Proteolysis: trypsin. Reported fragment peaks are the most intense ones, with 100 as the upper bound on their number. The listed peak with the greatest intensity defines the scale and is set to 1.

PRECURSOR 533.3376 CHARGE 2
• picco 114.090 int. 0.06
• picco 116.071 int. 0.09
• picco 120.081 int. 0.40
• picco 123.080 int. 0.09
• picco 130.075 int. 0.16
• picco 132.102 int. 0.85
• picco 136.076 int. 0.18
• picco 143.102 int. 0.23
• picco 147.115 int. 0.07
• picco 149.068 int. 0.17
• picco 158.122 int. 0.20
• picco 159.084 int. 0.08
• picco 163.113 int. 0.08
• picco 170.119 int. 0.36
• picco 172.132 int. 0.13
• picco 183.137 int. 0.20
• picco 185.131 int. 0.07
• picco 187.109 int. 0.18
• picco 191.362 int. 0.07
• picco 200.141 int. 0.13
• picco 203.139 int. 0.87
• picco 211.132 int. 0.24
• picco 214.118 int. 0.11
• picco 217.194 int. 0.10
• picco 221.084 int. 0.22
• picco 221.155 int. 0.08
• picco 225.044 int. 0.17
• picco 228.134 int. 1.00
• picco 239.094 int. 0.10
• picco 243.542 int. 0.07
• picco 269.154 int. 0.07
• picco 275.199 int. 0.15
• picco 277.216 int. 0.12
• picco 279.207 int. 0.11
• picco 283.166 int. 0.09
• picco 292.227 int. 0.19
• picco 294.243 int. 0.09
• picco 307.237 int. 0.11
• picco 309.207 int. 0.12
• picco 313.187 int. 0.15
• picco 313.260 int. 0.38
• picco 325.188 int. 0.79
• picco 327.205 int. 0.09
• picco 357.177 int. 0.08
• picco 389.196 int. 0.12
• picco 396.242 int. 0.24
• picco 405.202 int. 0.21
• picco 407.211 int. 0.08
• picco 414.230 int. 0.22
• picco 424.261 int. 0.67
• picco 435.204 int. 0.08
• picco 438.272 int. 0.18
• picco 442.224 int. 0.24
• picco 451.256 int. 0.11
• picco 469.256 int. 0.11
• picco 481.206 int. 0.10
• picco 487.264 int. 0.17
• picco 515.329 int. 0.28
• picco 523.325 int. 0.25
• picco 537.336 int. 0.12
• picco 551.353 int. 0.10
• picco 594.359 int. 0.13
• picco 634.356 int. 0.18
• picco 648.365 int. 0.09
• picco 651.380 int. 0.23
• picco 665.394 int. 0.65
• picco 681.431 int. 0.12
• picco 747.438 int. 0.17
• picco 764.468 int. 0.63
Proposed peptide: LNIPINVVAL
Posterior probability: 95%
Modified residues: none
Molecular formula: C50H88N12O13
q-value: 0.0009
Termini: one end was not made by the enzyme
Order not shown by the fragments: L1-N2, I3-P4
Fragment ions:
y1-18: 114.090
y1: 132.102
a2: 200.141
y2: 203.139
b2: 228.134
int. NVV: 313.187
int. NIP: 325.188
int. INV: 327.205
b4: 438.272
int. PINVV: 523.325
b5: 551.353
int. PINVVA: 594.359
b6-17: 648.365
b6: 665.394
b7-17: 747.438
b7: 764.468